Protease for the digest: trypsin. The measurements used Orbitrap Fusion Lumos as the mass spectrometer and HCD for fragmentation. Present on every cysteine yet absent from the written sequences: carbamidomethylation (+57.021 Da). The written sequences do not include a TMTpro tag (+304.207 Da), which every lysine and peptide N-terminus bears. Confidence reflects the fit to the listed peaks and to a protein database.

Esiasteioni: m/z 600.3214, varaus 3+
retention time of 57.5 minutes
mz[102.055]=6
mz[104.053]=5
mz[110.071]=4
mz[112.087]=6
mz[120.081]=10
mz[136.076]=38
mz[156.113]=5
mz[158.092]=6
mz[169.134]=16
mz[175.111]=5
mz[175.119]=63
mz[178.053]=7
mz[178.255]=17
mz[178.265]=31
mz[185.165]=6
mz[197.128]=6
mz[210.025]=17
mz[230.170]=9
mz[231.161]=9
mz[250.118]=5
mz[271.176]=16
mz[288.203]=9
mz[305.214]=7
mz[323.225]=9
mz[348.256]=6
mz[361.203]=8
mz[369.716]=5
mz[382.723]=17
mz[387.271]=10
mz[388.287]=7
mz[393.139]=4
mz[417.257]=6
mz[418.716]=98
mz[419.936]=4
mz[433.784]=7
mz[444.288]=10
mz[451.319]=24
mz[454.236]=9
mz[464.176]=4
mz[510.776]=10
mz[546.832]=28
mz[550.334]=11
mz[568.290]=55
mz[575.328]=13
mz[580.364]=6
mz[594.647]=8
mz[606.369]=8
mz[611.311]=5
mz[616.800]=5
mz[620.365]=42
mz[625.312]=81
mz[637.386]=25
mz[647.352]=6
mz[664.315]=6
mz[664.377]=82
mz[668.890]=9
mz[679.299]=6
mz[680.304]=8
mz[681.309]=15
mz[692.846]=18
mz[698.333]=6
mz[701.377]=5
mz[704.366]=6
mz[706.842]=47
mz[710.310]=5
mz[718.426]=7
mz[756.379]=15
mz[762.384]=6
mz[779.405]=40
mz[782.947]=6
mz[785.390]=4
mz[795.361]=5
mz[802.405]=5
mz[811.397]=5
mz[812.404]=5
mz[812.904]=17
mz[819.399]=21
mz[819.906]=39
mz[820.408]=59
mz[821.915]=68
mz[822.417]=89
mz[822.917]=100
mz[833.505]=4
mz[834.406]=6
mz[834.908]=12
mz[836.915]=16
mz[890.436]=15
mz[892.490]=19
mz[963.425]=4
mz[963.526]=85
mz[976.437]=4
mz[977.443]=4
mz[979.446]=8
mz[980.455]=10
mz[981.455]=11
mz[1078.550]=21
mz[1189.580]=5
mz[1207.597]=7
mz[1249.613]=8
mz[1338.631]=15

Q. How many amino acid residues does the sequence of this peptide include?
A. Length: 12 residues.

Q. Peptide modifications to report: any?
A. No, there is none to report.

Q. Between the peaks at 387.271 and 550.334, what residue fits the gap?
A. A gap of 163.063 fits tyrosine (Y), residue mass 163.063.

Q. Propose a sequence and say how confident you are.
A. RMEDALDNYVIR
Estimated probability: 99%
Not ruled out: none

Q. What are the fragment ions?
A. 175.119: y(1) | 288.203: y(2) | 387.271: y(3) | 550.334: y(4) | 664.377: y(5) | 779.405: y(6) | 892.490: y(7) | 963.526: y(8) | 1078.550: y(9) | 1207.597: y(10) | 1338.631: y(11) | 231.161: b(1)(2+) | 361.203: b(3)(2+) | 418.716: b(4)(2+) | 454.236: b(5)(2+) | 510.776: b(6)(2+) | 568.290: b(7)(2+) | 1249.613: b(8) | 625.312: b(8)(2+) | 706.842: b(9)(2+) | 756.379: b(10)(2+) | 158.092: y(1)-17 | 271.176: y(2)-17 | 647.352: y(5)-17 | 762.384: y(6)-17 | 1189.580: y(10)-18 | 575.328: b(2)-17 | 704.366: b(3)-17 | 819.399: b(4)-17 | 890.436: b(5)-17 | 616.800: b(8)-17(2+) | 698.333: b(9)-17(2+) | 594.647: prec-17(3+) | 393.139: DNY internal | 102.055: immonium E | 104.053: immonium M | 112.087: immonium R-17 | 136.076: immonium Y | 305.214: cleaved tag

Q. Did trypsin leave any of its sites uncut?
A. 1; cleavage was missed after R1.

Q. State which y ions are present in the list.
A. y1, y2, y3, y4, y5, y6, y7, y8, y9, y10 and y11.

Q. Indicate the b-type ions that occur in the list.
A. b1, b3, b4, b5, b6, b7, b8, b9 and b10.